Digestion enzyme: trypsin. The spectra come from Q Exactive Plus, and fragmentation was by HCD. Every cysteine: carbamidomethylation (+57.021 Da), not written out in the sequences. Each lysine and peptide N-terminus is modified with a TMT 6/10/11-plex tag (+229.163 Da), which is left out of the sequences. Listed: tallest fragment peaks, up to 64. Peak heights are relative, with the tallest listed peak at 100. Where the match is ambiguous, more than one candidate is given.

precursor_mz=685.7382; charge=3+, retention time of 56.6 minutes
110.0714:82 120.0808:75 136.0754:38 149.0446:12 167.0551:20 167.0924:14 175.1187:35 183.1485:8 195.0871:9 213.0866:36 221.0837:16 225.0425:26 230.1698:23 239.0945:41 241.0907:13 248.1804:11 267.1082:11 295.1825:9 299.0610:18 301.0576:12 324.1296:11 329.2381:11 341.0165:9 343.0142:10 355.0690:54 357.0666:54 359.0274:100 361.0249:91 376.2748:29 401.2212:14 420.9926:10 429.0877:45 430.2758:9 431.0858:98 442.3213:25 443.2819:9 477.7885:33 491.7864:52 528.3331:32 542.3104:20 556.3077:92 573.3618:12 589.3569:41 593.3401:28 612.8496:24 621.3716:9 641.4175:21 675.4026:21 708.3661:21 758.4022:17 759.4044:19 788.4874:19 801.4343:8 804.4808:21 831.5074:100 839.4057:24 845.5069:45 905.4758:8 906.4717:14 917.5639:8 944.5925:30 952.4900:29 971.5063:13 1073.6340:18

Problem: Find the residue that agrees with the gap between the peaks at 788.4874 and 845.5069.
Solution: With a residue mass of 57.0215, glycine (G) matches the gap of 57.0195.

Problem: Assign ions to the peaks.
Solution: y1 at 175.12 | y5 at 621.37 | y7 at 831.51 | y8 at 944.59 | y9 at 1073.63 | b3 at 528.33 | b4 at 675.40 | b5 at 788.49 | b6 at 845.51 | b7++ at 491.79 | b8++ at 556.31 | b9++ at 612.85 | internal-GHE at 324.13 | immonium H at 110.07 | immonium F at 120.08 | immonium Y at 136.08 | whole tag at 230.17

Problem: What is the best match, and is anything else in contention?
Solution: AVQFLGHELPIYGLLR, 99%